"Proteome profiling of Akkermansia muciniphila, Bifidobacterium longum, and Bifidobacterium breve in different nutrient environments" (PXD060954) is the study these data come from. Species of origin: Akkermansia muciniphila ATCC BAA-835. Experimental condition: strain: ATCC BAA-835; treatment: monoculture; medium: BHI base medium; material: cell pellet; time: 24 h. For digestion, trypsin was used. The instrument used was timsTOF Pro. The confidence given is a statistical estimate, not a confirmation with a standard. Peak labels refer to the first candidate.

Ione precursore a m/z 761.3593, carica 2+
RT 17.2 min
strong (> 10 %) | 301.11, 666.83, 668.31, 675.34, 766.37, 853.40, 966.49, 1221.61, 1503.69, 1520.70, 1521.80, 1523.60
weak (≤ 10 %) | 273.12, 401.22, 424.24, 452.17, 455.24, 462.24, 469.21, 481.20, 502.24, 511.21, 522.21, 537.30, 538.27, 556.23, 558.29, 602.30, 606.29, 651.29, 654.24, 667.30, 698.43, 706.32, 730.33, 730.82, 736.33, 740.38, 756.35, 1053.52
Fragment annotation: 667.30 y5 | 766.37 y6 +V | 853.40 y7 +S | 966.49 y8 +L | 1053.52 y9 +S | 1221.61 y11 +PA | 675.34 y12++ +Q | 301.11 b3 +GDQ | 469.21 b5 +PA | 556.23 b6 +S | 756.35 b8 +LS | 602.30 y11-H2O++ | 666.83 y12-NH3++ | 452.17 b5-NH3 | 273.12 a3
Match: GDQPASLSVEDFTR
Confidence in the match: confident
Backbone bonds with an ion: 7 of 13
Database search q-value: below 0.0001
Protein: Glycosyl hydrolase (Amuc_1120, B2UR61)
Location: 133-146
Species: Akkermansia muciniphila
Observed mass: 1520.704 Da
Order not fixed by the main ion series: G1-D2, P4-A5, E10-R14